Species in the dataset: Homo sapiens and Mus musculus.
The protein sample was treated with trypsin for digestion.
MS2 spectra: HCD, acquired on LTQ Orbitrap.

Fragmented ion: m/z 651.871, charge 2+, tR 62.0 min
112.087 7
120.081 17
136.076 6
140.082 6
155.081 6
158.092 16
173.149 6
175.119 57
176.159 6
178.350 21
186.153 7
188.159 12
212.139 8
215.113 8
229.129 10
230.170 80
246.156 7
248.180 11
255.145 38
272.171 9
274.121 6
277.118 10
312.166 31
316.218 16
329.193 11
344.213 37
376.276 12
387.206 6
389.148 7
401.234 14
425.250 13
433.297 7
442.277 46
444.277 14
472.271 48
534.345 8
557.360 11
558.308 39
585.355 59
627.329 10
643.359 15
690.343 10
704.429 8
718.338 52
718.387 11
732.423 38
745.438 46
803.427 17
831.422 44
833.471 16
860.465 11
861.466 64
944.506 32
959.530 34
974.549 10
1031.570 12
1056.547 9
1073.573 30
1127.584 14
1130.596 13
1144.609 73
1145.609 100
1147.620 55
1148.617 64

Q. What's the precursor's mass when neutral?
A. The neutral mass is 1301.727 Da, from (m/z − 1.00728) × 2.

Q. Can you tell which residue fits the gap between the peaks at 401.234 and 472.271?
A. The gap amounts to 71.037; the matching residue is alanine (A) at residue mass 71.037.

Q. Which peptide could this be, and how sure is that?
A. [+229.1629]-NGAIFELGPR
Match probability: 99%

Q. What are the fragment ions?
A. 230.170: cleaved tag; 861.466: b6; 585.355: b4; 175.119: y1; 472.271: b3; 442.277: y4; 255.145: y2-NH3; 732.423: b5; 344.213: b1; 959.530: y9; 312.166: y3-NH3; 120.081: imm F; 316.218: a1; 833.471: a6; 158.092: y1-NH3; 643.359: p-NH3(2+); 444.277: a3; 401.234: b2; 425.250: y4-NH3; 1031.570: b8; 718.387: y6; 329.193: y3; 557.360: a4; 277.118: int. FE; 974.549: b7; 272.171: y2; 704.429: a5; 112.087: imm R-NH3; 155.081: int. GP

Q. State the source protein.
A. Protoporphyrinogen oxidase (PPOX, P50336, Homo sapiens), residues 50 to 59.